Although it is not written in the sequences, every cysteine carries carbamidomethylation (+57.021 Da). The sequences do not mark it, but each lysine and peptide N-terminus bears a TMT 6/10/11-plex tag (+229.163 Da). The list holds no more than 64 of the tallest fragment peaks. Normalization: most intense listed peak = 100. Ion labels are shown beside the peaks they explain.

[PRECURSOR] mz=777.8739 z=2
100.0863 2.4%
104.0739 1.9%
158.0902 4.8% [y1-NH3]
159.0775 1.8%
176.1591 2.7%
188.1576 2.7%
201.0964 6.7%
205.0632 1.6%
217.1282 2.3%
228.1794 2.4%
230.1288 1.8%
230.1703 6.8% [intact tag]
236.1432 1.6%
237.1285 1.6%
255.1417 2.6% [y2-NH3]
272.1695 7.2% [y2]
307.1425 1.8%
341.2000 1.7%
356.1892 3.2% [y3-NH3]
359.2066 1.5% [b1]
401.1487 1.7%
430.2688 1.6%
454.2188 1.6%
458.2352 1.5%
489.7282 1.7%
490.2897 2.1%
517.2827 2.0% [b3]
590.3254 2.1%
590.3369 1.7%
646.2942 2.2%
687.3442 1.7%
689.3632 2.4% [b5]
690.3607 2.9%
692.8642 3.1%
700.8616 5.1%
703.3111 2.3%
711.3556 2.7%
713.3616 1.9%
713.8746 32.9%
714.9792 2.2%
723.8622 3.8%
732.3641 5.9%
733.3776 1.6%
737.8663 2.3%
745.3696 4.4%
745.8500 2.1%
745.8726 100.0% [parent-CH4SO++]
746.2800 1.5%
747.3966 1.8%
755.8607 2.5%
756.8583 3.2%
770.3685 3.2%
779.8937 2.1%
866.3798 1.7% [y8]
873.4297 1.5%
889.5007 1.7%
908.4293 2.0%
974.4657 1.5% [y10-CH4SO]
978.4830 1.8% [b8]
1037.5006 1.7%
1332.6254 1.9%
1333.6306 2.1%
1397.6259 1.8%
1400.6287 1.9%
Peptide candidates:
  EASTAAM(+15.99)AGM(+15.99)TPR (90%)
Modified residues: oxidation on M7 and oxidation on M10
Calculated mass: 1553.7381 Da
Precursor mass error: -3.1 ppm
Stretches of unproven order: A2-S3, T4-A5, A6-A8, G9-T11, P12-R13

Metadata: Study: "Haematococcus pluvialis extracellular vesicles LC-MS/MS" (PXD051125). EVs isolated from culture medium; proteins extracted with an exosome protein kit, reduced with DTT, alkylated with iodoacetamide, trypsin digested, C18 desalted, TMT labelled, HPLC fractionated, LC-MS/MS, MaxQuant. The enzyme used for digestion was trypsin.